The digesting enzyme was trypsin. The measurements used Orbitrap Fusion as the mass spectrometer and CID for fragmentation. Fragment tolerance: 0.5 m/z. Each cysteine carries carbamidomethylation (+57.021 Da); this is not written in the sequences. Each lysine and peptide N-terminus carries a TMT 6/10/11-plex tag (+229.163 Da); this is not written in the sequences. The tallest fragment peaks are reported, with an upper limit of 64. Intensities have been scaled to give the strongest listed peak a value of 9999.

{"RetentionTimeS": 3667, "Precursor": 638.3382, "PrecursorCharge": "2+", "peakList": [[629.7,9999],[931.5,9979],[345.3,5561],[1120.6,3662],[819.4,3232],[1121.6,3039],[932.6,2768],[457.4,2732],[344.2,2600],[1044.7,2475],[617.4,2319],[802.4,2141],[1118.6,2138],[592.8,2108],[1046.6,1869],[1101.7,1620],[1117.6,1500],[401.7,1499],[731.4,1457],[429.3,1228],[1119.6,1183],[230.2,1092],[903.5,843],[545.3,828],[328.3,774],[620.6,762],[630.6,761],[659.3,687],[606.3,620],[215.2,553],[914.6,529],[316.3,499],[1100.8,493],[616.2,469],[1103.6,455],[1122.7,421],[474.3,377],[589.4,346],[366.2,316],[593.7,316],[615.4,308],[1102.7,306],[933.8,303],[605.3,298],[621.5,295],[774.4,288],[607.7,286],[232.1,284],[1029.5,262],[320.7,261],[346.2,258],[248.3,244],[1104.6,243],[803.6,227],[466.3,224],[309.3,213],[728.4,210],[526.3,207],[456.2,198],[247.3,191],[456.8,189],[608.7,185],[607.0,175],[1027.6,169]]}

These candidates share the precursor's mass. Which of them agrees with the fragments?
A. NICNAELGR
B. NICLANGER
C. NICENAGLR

Option: A; peptide: NICNAELGR. The b and y ions that match come to 15 for A, 8 for B and 10 for C.

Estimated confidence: very strong
Assignments: 232.1: y2; 345.3: y3; 474.3: y4; 545.3: y5; 659.3: y6; 819.4: y7; 344.2: b1; 457.4: b2; 617.4: b3; 731.4: b4; 802.4: b5; 931.5: b6; 1044.7: b7; 1101.7: b8; 215.2: y2-NH3; 328.3: y3-NH3; 1027.6: b7-NH3; 316.3: a1; 429.3: a2; 589.4: a3; 774.4: a5; 903.5: a6; 629.7: precursor-H2O++; 803.6: b5 isotope; 1102.7: b8 isotope